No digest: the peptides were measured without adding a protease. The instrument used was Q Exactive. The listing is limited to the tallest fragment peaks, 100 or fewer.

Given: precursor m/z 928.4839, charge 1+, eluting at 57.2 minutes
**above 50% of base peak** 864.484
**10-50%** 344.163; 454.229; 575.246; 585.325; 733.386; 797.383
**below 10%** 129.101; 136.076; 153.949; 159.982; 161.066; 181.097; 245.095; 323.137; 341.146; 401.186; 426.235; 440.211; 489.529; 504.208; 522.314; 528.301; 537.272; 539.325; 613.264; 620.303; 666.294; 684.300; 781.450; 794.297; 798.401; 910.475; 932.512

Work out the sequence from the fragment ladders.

In neutral form, the 1+ precursor at m/z 928.4839 has a mass of 927.477 Da.

We read the y series from the C-terminus, starting from water plus a proton (19.018):
y 528.301: +509.283 = unidentified residues
y 585.325: +57.024 = G
y 781.450: +196.125 = a gap (could be P + V, in either order)
Last y -> MH+ (whole peptide): 147.03 = M(+15.99)

b ions: N-terminus first, starting mass one proton (1.007):
b2 245.095: +244.088 = a gap (could be D + E, or M(+15.99) + P, in either order)
b3 344.163: +99.068 = V
b4 401.186: +57.023 = G
b6 613.264: +212.078 = a gap (could be D + P, in either order)
b7 684.300: +71.036 = A
b8 797.383: +113.083 = L/I
Gap between the last b ion and the whole peptide (MH+, less water): 113.09 = L/I

Given the precursor mass, the b ion at 245.095 and the y ion at 781.450 break bonds that are 97.05 apart: P

Combined: M[Oxidation]PVG{212.078}ALL. These steps give only the mass of each gap. Mass does not tell L from I, so L stands for either.

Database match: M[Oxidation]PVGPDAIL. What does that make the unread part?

212.078 = PD (calculated 212.080)
Whole peptide: calculated 927.474 Da, measured 927.477.

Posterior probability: 0.99
Marked peaks:
- 528.301: y5
- 585.325: y6 +G
- 781.450: y8 +PV
- 245.095: b2 +M[Oxidation]P
- 344.163: b3 +V
- 401.186: b4 +G
- 613.264: b6 +PD
- 684.300: b7 +A
- 797.383: b8 +I
- 181.097: b2-CH4SO
- 620.303: b7-CH4SO
- 666.294: b7-H2O
- 733.386: b8-CH4SO
- 864.484: parent-CH4SO
- 910.475: parent-H2O
- 341.146: internal GPDA